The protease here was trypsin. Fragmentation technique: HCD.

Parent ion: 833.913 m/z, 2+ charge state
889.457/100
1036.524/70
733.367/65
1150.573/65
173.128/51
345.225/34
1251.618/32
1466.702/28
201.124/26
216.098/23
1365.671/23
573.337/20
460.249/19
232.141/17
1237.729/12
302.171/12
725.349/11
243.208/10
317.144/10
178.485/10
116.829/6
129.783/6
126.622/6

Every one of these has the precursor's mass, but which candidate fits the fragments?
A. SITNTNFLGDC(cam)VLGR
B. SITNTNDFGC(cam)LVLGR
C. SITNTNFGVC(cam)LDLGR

C

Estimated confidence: high
Annotation:
a(2) 173.128
b(2) 201.124
TN internal 216.098
y(2) 232.141
b(3) 302.171
TNT internal 317.144
y(3) 345.225
y(4) 460.249
y(5) 573.337
y(13)-NH3++ 725.349
y(6) 733.367
y(8) 889.457
y(9) 1036.524
y(10) 1150.573
y(11) 1251.618
y(12) 1365.671
y(13) 1466.702